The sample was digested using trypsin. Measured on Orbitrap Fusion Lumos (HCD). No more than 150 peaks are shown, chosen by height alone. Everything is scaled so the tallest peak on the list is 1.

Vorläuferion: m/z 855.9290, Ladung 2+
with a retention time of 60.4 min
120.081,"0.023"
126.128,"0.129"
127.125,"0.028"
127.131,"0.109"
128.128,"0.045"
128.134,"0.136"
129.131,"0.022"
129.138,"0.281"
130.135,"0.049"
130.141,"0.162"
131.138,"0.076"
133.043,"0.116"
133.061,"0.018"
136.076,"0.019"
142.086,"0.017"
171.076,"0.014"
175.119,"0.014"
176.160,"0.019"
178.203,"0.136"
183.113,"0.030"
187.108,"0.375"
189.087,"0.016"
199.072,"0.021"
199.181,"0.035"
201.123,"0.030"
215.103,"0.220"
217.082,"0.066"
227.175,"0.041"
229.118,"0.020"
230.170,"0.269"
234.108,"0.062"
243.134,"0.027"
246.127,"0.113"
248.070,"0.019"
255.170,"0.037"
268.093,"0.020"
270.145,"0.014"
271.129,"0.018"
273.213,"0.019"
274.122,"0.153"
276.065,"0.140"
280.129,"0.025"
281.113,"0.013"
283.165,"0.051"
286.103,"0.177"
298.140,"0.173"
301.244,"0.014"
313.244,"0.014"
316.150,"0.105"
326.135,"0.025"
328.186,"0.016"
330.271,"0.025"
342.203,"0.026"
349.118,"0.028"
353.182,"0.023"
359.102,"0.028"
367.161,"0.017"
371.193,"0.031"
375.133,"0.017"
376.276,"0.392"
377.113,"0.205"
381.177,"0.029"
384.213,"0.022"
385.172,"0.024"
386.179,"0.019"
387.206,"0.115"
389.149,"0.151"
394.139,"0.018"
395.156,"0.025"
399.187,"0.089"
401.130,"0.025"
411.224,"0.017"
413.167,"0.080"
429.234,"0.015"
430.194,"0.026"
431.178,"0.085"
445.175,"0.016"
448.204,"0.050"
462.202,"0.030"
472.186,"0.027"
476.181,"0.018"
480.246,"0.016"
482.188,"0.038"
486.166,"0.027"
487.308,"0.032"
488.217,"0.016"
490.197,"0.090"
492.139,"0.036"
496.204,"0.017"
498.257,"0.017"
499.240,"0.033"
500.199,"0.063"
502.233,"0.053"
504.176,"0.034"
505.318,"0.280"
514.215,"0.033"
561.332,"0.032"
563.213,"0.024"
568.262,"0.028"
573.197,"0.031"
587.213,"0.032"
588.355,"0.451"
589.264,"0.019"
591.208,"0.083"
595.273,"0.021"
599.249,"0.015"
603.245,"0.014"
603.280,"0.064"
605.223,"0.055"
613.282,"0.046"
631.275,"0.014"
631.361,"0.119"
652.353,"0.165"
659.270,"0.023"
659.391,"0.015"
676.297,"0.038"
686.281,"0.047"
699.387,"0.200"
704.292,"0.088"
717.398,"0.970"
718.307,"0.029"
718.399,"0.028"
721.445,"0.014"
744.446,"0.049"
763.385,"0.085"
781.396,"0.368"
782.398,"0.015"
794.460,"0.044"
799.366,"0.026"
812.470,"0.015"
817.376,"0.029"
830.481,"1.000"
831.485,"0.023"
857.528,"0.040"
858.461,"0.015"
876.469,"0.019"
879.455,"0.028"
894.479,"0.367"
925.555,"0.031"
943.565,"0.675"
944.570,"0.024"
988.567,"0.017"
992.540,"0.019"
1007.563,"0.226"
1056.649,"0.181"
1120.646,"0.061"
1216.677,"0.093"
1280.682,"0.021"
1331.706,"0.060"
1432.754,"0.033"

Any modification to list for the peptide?
Yes, the peptide bears carbamidomethylation on C5, oxidation on M10 and a TMT 6/10/11-plex tag on K12.

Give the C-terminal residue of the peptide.
Lysine [K].

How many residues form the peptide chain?
12 residues.

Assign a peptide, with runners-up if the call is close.
DVTDC[Carbamidomethyl]LLIEM[Oxidation]EK[TMT6plex] - 99%

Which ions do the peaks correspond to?
y5-CH4SO (830.48), y4-CH4SO (717.40), y6-CH4SO (943.57), y3-CH4SO (588.36), y1 (376.28), a2 (187.11), y4 (781.40), y5 (894.48), reporter ion (129.14), y2 (505.32), whole tag (230.17), y6 (1007.56), b2 (215.10), int(TDC[Carbamidomethyl]) (377.11), y7-CH4SO (1056.65), b3-H2O (298.14), y3 (652.35), reporter ion (130.14), int(DC[Carbamidomethyl]L) (389.15), reporter ion (128.13), reporter ion (126.13), Imm-C(cam) (133.04), int(C[Carbamidomethyl]LL) (387.21), reporter ion (127.13), b3 (316.15), y8-CH4SO (1216.68), int(TDC[Carbamidomethyl]L) (490.20), b6 (704.29), b4 (431.18), y4-H2O (763.39), b5 (591.21), b4-H2O (413.17), reporter ion (131.14), y7 (1120.65), y9-CH4SO (1331.71), int(DC[Carbamidomethyl]LL) (502.23), reporter ion (130.14), b6-H2O (686.28), reporter ion (128.13), a6 (676.30), y10-CH4SO (1432.75), y2-H2O (487.31), b5-H2O (573.20), b7 (817.38), int(TDC[Carbamidomethyl]-H2O) (359.10), y4-CH4SO M+1 (718.40), reporter ion (127.13), b7-H2O (799.37), y6-CH4SO M+1 (944.57), a5 (563.21), y5-CH4SO M+1 (831.49), reporter ion (129.13), y8 (1280.68), y5-H2O (876.47), int(VTDC[Carbamidomethyl]) (476.18), y4 M+1 (782.40)

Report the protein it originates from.
Cytochrome P450 2E1 (Cyp2e1, Q05421), residues 264 to 275.

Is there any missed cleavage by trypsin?
No, none.

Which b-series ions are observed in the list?
b2, b3, b4, b5, b6 and b7.